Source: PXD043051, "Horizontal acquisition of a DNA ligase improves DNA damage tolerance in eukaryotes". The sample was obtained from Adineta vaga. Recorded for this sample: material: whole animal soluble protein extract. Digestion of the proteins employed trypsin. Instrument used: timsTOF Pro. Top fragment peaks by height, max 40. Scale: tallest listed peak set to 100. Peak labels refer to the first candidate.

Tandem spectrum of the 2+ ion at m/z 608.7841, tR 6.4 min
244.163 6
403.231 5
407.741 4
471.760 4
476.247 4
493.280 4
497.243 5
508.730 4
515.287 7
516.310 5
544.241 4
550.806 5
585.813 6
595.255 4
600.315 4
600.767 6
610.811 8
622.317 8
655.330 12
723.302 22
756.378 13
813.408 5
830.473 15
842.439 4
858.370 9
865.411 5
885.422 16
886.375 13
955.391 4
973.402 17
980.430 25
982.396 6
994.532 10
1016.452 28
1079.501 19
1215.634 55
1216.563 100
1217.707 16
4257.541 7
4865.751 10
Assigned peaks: 244.163 = y2 +PK | 622.317 = y5 +QYS | 865.411 = y7 +QD | 980.430 = y8 +D | 1079.501 = y9 +V | 595.255 = b5 | 723.302 = b6 +Q | 886.375 = b7 +Y | 973.402 = b8 +S | 476.247 = y4-H2O | 955.391 = b8-H2O | 858.370 = a7 | 1216.563 = precursor
Sequence: HVDQDQYSPK, probability 0.99
Chemical formula: C52H77N15O19; Calculated mass: 1215.5520 Da; Error: +1.3 ppm; Share of listed intensity explained: 47%; Bonds covered: 7 of 9; Observed mass: 1215.554 Da; Order not fixed by the main ion series: Q4-D5, P9-K10